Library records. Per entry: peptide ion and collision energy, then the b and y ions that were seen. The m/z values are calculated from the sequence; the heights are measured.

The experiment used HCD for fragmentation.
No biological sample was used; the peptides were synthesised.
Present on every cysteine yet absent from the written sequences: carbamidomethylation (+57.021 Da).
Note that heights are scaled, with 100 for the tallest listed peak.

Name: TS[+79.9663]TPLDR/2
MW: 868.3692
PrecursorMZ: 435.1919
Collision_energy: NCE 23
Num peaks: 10
175.119 8 y1
250.645 22 y4^2
269.053 10 b2
290.146 4 y2
301.169 4 y5^2
370.101 2 b3
403.230 6 y3
500.283 100 y4
601.330 18 y5
768.329 4 y6

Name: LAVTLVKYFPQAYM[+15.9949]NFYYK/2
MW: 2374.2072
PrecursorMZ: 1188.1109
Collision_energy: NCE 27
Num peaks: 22
147.113 14 y1
185.128 10 b2
284.197 13 b3
310.176 31 y2
385.245 53 b4
473.239 21 y3
498.329 89 b5
597.397 65 b6
620.308 11 y4
725.492 10 b7
734.351 18 y5
881.386 16 y6
888.555 77 b8
951.995 11 b16^2
1035.624 87 b9
1243.545 8 y9
1331.772 10 b12
1340.598 100 y10
1487.666 40 y11
1650.730 36 y12
1778.825 16 y13
1877.893 9 y14

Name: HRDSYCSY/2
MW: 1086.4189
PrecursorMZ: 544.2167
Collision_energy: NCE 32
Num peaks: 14
182.081 89 y1
248.617 7 b4^2
269.113 70 y2
294.167 13 b2
330.148 28 b5^2
409.194 13 b3
410.164 100 b6^2
429.144 12 y3
453.680 33 b7^2
496.226 22 b4
659.290 96 b5
819.320 41 b6
906.352 25 b7
950.367 13 y7

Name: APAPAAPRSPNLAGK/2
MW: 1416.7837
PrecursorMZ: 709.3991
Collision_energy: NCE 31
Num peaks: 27
147.113 5 y1
169.097 26 b2
204.134 19 y2
240.134 19 b3
275.171 11 y3
337.187 4 b4
388.255 2 y4
408.224 5 b5
479.261 7 b6
505.791 2 y10^2
515.775 2 b11^2
572.317 5 b12^2
589.836 100 y12^2
599.351 2 y6
607.836 4 b13^2
625.354 20 y13^2
673.881 22 y14^2
686.383 3 y7
939.537 19 y9
1010.574 6 y10
1030.543 3 b11
1081.611 5 y11
1143.627 6 b12
1178.664 28 y12
1214.664 11 b13
1249.701 17 y13
1271.686 3 b14

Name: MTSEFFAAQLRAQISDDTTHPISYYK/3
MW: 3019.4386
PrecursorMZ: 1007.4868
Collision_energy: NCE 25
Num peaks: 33
147.113 3 y1
233.095 24 b2
310.176 7 y2
449.170 17 b4
555.285 3 y9^2
560.271 10 y4
596.238 10 b5
612.798 7 y10^2
741.364 7 b13^2
743.307 7 b6
770.408 45 y6
885.381 3 b8
907.467 7 y7
947.968 17 y16^2
1004.510 24 y17^2
1008.515 7 y8
1068.540 24 y18^2
1104.058 48 y19^2
1109.563 7 y9
1126.026 14 b20^2
1126.524 17 b10
1139.577 90 y20^2
1213.111 100 y21^2
1224.589 7 y10
1231.094 7 b22^2
1286.645 59 y22^2
1339.616 3 y11
1351.167 14 y23^2
1394.682 59 y24^2
1426.649 17 y12
1437.674 7 b25^2
1445.206 14 y25^2
1539.733 7 y13

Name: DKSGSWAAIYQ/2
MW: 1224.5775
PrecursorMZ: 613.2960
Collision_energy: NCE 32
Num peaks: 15
147.076 100 y1
244.129 7 b2
310.140 96 y2
331.161 3 b3
366.669 3 b7^2
388.183 2 b4
402.188 6 b8^2
423.224 4 y3
475.215 3 b5
494.261 1 y4
661.294 5 b6
732.331 10 b7
803.368 27 b8
916.452 26 b9
1079.516 6 b10